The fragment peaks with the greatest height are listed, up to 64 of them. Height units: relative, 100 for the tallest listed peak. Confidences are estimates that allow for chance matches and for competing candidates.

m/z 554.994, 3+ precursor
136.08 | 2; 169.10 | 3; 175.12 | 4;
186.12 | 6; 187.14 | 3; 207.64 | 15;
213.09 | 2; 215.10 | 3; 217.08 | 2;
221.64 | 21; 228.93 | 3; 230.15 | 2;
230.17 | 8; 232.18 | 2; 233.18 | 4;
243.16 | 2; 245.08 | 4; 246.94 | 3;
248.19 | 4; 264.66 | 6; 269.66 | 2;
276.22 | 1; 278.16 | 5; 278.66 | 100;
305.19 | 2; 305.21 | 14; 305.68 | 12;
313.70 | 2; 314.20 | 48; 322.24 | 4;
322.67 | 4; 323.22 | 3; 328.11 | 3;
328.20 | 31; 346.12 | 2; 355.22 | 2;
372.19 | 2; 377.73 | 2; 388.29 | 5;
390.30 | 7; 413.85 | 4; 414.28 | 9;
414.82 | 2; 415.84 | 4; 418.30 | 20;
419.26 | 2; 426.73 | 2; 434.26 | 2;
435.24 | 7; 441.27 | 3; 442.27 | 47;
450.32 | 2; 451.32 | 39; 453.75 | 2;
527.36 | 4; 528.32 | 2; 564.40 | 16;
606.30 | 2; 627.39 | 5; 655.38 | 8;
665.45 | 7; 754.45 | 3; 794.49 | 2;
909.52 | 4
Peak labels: internal-VD 215.10, internal-DE-CO 217.08, b1 2+ 221.64, internal-DE 245.08, b2-H2O 2+ 269.66, b2 2+ 278.66, cleaved tag 305.21, internal-DET-H2O 328.11, b3 2+ 328.20, internal-DET 346.12, b4 2+ 377.73, a1 414.28, b5-NH3 2+ 426.73, b5 2+ 435.24, b1 442.27, y1 451.32, a2 528.32, y2 564.40, a3 627.39, b3 655.38, y3 665.45, b4 754.45, y4 794.49, y5 909.52
Proposed sequence: (tmtpro)-HNVVDETLK(tmtpro) (99%)
Elemental formula: C61[13C]14H125N15[15N]4O22
Bond coverage: 8 of 8
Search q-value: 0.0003

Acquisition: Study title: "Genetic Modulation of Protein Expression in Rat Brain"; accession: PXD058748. Taxon: Rattus norvegicus. Sample details: material: whole brain. The protein sample was treated with trypsin for digestion. The measurements used Orbitrap Fusion as the mass spectrometer and HCD for fragmentation.